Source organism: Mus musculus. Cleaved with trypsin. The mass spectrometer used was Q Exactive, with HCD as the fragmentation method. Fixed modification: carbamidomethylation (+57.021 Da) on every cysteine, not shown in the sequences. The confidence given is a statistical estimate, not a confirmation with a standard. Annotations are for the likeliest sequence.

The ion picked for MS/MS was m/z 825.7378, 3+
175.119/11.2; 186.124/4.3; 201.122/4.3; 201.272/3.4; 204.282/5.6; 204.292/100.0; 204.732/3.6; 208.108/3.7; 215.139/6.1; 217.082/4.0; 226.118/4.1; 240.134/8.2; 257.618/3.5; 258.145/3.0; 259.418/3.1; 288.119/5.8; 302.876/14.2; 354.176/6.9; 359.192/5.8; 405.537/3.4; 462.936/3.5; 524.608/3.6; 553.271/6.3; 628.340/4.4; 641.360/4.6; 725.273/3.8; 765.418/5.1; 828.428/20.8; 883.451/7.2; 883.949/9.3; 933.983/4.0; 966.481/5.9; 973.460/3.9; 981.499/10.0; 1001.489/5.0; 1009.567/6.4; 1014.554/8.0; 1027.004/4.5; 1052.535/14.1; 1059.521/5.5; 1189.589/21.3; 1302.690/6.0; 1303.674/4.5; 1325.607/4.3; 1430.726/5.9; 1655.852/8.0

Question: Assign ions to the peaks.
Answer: 175.119: y1 +R, 553.271: y5, 765.418: y7 +VL, 981.499: y9 +SE, 1052.535: y10 +A, 1189.589: y11 +H, 1302.690: y12 +L, 1430.726: y13 +Q, 1655.852: y15 +PQ, 828.428: y15^2, 1001.489: y18^2 +AM[+15.9949]Q, 258.145: b3 +GSI, 359.192: b4 +T, 883.451: y16-H2O^2, 883.949: y16-NH3^2, 240.134: b3-H2O, 288.119: int TDA, 354.176: int QPQ

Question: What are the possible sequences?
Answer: GSITDAM[+15.9949]QPQQLHASEVLSSGFR
Probability: 99%

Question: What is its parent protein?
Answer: von Willebrand factor A domain-containing protein 1 (Vwa1, Q8R2Z5), residues 207 to 229.

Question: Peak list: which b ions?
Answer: b3 and b4.